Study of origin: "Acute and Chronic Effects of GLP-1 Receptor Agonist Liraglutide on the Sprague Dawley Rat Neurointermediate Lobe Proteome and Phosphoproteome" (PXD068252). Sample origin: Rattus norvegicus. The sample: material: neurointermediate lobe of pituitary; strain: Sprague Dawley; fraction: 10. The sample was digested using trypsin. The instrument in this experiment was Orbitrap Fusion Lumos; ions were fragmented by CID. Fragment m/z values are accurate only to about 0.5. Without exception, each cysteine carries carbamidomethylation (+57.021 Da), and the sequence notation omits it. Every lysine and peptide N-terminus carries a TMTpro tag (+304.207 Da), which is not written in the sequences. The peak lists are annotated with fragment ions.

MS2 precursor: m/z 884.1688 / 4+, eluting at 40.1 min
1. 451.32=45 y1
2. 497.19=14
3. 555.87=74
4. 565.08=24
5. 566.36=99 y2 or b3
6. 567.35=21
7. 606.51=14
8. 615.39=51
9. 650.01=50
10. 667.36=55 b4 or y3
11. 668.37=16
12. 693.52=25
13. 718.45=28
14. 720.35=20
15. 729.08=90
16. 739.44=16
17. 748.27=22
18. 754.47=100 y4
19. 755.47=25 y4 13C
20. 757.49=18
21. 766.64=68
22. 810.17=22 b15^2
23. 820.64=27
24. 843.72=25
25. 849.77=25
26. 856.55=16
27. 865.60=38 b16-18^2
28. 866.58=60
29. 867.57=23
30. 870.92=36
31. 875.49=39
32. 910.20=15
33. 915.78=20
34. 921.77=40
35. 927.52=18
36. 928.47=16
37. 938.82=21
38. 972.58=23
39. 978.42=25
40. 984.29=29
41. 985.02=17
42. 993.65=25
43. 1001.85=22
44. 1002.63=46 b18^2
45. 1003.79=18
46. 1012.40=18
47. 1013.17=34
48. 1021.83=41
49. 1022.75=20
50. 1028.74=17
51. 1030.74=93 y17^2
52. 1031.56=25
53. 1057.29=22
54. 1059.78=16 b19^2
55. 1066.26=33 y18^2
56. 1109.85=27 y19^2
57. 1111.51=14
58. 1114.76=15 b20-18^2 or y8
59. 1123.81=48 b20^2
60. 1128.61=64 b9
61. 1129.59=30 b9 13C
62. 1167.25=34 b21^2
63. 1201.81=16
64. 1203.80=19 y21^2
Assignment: SSSTSSSTVTSSAGSEQQNQSSSGSESTDK
Estimated confidence: very likely, 90%
Other contenders: -
Mods: only the fixed ones
Calculated mass: 3532.6382 Da
Precursor error: +2.2 ppm
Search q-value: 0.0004